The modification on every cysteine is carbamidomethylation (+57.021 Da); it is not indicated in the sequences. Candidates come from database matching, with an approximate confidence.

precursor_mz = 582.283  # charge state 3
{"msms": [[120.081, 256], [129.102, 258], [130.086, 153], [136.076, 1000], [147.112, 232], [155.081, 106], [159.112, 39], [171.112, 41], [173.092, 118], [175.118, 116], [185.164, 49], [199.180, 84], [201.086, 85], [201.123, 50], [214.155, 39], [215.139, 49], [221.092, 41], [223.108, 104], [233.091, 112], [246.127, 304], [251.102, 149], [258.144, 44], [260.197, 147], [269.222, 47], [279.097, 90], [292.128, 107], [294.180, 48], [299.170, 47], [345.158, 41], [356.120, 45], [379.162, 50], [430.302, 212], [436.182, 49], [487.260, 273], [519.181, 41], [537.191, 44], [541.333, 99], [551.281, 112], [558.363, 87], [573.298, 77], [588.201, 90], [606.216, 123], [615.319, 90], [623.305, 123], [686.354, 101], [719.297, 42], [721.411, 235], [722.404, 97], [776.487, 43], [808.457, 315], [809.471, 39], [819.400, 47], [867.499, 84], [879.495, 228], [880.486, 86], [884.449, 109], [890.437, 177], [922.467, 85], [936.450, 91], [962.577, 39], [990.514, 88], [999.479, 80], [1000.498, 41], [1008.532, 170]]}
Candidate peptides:
1) YGGGSDSIEASYQGIIK - 99%
Mods: none | Molecular formula: C76H117N19O28 | Bonds covered: 9 of 16 | Precursor neutral mass: 1743.827 Da | Order taken from the database: Y1-G2, G3-D6, S7-I8, S11-Y12, G14-I15
Identified fragments:
129.102  y1-H2O
130.086  y1-NH3
136.076  immonium Y
147.112  y1
171.112  int GI
173.092  int EA-CO
201.086  int EA
201.123  int SI
221.092  b2
223.108  int SY-CO
233.091  int SY-H2O
251.102  int SY
260.197  y2
292.128  int YQ
299.170  int QGI
379.162  int SYQ
430.302  y4
436.182  int SYQG
519.181  b6-H2O
537.191  b6
541.333  y5-NH3
558.363  y5
606.216  b7-H2O
719.297  b8-H2O
808.457  y7
879.495  y8
990.514  y9-H2O
1008.532  y9

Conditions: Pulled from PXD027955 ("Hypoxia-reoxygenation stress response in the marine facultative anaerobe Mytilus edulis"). The sample under study is from Mytilus edulis. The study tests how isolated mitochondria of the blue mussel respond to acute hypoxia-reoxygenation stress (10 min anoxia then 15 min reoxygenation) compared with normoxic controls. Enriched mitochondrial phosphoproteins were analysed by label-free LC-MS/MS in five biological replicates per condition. Conditions of this sample: material: digestive gland mitochondria; extract: phosphoprotein enrichment; treatment: normoxic control. Cleaved with trypsin. MS instrument: Q Exactive.